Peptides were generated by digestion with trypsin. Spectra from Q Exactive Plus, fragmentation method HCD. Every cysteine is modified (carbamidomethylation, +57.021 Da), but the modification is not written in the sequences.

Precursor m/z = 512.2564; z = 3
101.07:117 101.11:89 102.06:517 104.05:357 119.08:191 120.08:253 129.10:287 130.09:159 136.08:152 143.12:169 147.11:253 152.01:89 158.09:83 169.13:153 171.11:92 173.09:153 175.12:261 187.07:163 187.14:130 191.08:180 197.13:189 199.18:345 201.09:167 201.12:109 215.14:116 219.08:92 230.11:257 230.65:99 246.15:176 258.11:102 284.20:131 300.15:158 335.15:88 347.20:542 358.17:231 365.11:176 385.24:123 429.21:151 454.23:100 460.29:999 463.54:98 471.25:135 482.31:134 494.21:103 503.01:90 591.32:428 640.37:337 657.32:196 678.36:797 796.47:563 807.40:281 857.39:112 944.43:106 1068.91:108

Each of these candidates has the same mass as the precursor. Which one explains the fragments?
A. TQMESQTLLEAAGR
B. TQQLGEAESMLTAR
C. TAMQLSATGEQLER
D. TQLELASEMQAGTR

B, i.e. TQQLGEAESMLTAR.

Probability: 0.99
Peak assignments:
| m/z | ion |
|---|---|
| 101.07 | imm(Q) |
| 102.06 | imm(E) |
| 104.05 | imm(M) |
| 143.12 | internal-LG-CO |
| 158.09 | y1-NH3 |
| 171.11 | internal-LG |
| 173.09 | internal-TA |
| 175.12 | y1 |
| 187.07 | internal-GE |
| 187.14 | internal-LT-CO |
| 191.08 | internal-SM-CO |
| 197.13 | internal-LT-H2O |
| 201.09 | internal-EA |
| 215.14 | internal-LT |
| 219.08 | internal-SM |
| 230.11 | b2 |
| 230.65 | y4++ |
| 246.15 | y2 |
| 258.11 | internal-GEA |
| 300.15 | internal-LGE |
| 347.20 | y3 |
| 358.17 | b3 |
| 454.23 | b4-NH3 |
| 460.29 | y4 |
| 471.25 | b4 |
| 591.32 | y5 |
| 657.32 | b6 |
| 678.36 | y6 |
| 807.40 | y7 |
| 857.39 | b8 |
| 944.43 | b9 |
Likely co-fragmented peptide: ILGVSAPPIR/2 at m/z 511.82, with b3 284.20, y4 482.31, y6 640.37, y8 796.47